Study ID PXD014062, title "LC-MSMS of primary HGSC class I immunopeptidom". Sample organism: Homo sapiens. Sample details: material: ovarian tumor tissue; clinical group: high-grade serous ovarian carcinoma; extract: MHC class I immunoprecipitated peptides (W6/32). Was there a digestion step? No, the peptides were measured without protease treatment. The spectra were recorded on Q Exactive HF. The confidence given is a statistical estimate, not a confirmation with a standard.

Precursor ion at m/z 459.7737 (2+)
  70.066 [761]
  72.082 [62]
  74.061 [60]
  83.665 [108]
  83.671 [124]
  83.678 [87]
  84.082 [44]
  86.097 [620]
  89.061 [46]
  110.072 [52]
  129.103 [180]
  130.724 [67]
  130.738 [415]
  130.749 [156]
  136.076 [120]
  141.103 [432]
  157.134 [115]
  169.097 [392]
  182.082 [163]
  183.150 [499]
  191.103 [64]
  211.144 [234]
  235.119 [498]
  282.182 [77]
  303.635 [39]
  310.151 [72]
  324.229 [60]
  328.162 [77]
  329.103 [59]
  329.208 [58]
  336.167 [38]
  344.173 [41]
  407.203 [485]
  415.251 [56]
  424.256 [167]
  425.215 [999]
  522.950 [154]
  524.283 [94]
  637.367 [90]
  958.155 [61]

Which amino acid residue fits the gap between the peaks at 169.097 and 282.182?
The difference is 113.085, which corresponds to leucine or isoleucine (L/I), residue mass 113.084.

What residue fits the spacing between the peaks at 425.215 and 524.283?
Difference 99.068, in line with valine (V) (residue mass 99.068).

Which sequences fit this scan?
APILVPHTA (prob. 0.99)

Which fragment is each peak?
imm(P) = 70.07; imm(V) = 72.08; imm(T) = 74.06; imm(L/I) = 86.10; imm(H) = 110.07; a2+ = 141.10; b2+ = 169.10; internal-PI-CO = 183.15; y2+ = 191.10; internal-PI = 211.14; internal-PH = 235.12; b3+ = 282.18; y3-H2O+ = 310.15; internal-PIL = 324.23; y3+ = 328.16; internal-PHT = 336.17; y4-H2O+ = 407.20; b8++ = 415.25; y8++ = 424.26; y4+ = 425.22; y5+ = 524.28; y6+ = 637.37

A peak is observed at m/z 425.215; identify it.
The signal at m/z 425.215 corresponds to y4+, namely the last 4 residues (PHTA), charge 1+.

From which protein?
Vacuolar protein sorting-associated protein 52 homolog (VPS52, Q8N1B4), residues 361 to 369.

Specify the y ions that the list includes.
y2, y3, y4, y5, y6 and y8.

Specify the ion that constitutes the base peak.
m/z 425.215 is labelled y4+, which refers to the last 4 residues (PHTA), charge 1+.